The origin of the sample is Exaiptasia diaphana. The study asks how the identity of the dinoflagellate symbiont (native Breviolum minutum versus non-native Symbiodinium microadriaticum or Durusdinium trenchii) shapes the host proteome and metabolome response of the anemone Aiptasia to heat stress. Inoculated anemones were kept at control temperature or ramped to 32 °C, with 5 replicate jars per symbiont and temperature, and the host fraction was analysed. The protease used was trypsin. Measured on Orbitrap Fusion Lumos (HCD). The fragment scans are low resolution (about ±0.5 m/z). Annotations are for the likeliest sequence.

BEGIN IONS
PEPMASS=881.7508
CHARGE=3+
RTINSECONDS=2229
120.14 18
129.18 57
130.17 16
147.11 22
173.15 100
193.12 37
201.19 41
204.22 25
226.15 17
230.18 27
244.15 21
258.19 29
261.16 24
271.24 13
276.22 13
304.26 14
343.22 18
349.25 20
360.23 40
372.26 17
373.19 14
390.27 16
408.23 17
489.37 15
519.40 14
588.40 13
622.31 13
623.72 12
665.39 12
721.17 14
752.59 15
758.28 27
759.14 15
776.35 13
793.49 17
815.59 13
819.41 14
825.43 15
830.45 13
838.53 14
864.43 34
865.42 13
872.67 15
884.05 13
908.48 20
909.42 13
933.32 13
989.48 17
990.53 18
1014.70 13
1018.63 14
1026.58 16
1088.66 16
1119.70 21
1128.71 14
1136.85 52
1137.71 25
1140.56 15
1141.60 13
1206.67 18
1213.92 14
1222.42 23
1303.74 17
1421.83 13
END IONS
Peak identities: 120.14: imm F | 129.18: y1-H2O | 147.11: y1 | 173.15: a2 | 201.19: b2 | 230.18: a3 | 244.15: y2-NH3 | 258.19: b3 | 261.16: y2 | 372.26: b4 | 390.27: y3-H2O | 408.23: y3 | 588.40: a6 | 665.39: y5 | 721.17: y12^2 | 758.28: y19^3 | 776.35: y6-NH3 or y13-H2O^2 | 793.49: y6 | 884.05: y15-H2O^2 | 908.48: y7 | 909.42: y7+i | 1014.70: y17^2 | 1136.85: y19^2 | 1222.42: y21^2 | 1303.74: y11
Peptide matches:
- TVGNPFDKNTEHGPQIDQEQFNK (0.99)
Molecular formula: C114H171N33O40 | Calculated monoisotopic mass: 2642.2361 Da | Error: -2.1 ppm | Cleavages seen: 12 of 22 | Taxon: Exaiptasia diaphana | Measured neutral mass: 2642.231 Da